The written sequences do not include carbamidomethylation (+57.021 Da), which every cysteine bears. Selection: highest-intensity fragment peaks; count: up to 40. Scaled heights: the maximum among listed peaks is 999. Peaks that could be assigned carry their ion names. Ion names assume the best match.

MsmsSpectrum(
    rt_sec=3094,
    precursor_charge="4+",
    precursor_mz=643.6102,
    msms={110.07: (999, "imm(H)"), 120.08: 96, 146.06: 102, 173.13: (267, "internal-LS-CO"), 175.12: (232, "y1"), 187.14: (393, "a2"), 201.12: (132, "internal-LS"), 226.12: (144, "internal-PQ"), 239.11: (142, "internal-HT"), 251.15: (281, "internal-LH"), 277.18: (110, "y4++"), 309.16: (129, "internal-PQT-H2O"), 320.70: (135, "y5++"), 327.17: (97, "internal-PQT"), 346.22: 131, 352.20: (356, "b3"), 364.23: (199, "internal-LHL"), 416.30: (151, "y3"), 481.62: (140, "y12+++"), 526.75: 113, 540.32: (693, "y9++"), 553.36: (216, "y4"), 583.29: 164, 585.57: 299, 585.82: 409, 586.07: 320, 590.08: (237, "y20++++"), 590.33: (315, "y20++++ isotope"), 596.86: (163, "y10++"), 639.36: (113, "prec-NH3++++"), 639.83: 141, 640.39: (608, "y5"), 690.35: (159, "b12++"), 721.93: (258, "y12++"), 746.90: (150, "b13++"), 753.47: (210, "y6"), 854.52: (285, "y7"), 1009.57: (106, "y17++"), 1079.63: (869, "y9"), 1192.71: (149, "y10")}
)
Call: TLHTTASNW(kyn)LHLIPQTLSHLKR
Certainty: likely
Runners-up: n/a

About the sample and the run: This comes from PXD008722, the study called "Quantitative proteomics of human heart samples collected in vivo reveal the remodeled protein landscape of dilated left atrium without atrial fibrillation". Sample species: Homo sapiens. Recorded for this sample: material: right atrium biopsy; clinical group: mitral valve regurgitation; fraction: 7. The proteins were cleaved with trypsin. Fragmentation was carried out by HCD, with Q Exactive as the instrument.